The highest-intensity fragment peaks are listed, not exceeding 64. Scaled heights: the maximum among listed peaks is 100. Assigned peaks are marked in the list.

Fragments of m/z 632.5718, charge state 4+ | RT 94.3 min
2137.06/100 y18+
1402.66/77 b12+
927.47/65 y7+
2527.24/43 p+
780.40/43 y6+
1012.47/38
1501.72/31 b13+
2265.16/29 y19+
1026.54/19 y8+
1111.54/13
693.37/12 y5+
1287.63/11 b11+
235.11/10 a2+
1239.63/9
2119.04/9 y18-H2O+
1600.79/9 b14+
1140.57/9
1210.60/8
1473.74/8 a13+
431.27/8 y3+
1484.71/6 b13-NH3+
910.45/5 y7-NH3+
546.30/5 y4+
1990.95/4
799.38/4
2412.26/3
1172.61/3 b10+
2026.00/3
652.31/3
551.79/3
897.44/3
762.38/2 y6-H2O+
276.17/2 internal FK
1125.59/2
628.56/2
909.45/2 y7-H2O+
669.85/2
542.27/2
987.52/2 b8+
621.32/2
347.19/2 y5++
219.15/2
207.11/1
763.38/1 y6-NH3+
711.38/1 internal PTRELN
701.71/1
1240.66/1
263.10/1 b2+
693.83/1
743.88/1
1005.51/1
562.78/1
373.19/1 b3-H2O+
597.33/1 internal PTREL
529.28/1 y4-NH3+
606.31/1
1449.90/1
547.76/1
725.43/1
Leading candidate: DFKPTRELNADDVVFSFDRQK
ID confidence: 99%
PTMs: none
Calculated monoisotopic mass: 2526.2503 Da
Error: +3.1 ppm
Intensity explained: 80%
Bonds covered: 12 of 20
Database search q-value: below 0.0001
Neutral mass: 2526.258 Da

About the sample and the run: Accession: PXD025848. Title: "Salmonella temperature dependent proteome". The analysed material came from Salmonella enterica subsp. enterica serovar Typhimurium str. 14028S. Sample details: strain: 14028s (NCTC 12023); genotype: wild type; material: whole cell lysate; treatment: growth temperature 20 °C; medium: LB medium. Peptides were generated by digestion with trypsin. The spectra were recorded on Q Exactive.